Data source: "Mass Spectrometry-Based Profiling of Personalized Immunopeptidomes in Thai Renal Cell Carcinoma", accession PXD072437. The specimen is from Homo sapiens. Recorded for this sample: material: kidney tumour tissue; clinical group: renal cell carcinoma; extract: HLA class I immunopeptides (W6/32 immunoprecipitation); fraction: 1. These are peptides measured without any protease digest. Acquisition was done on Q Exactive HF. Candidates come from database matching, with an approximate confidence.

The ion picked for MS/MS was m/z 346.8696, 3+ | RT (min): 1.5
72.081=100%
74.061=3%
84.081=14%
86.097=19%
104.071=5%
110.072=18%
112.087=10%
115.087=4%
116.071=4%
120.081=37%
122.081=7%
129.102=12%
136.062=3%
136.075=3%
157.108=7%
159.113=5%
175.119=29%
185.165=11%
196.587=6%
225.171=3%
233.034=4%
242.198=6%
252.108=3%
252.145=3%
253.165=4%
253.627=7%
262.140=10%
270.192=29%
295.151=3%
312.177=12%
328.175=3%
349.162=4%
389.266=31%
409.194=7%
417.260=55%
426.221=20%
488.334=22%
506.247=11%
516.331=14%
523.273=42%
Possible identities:
1. RLFVPNHR (0.99)
Elemental formula: C47H75N17O10
Calculated mass: 1037.5883 Da
Mass error: -1.3 ppm
Share of listed intensity explained: 85%
From protein: Selenoprotein N (SELENON, Q9NZV5)
Protein positions: 330-337
Organism: Homo sapiens
Peak identities:
72.081=100% [imm V]
74.061=3% [?]
84.081=14% [?]
86.097=19% [imm L/I]
104.071=5% [?]
110.072=18% [imm H]
112.087=10% [imm R-NH3]
115.087=4% [?]
116.071=4% [?]
120.081=37% [imm F]
122.081=7% [?]
129.102=12% [?]
136.062=3% [?]
136.075=3% [?]
157.108=7% [y1-H2O]
159.113=5% [?]
175.119=29% [y1]
185.165=11% [?]
196.587=6% [?]
225.171=3% [?]
233.034=4% [?]
242.198=6% [a2]
252.108=3% [int. NH]
252.145=3% [?]
253.165=4% [b2-NH3]
253.627=7% [y4-NH3²⁺]
262.140=10% [y4²⁺]
270.192=29% [b2]
295.151=3% [y2-NH3]
312.177=12% [y2]
328.175=3% [?]
349.162=4% [int. PNH]
389.266=31% [a3]
409.194=7% [y3-NH3]
417.260=55% [b3]
426.221=20% [y3]
488.334=22% [a4]
506.247=11% [y4-NH3]
516.331=14% [b4]
523.273=42% [y4]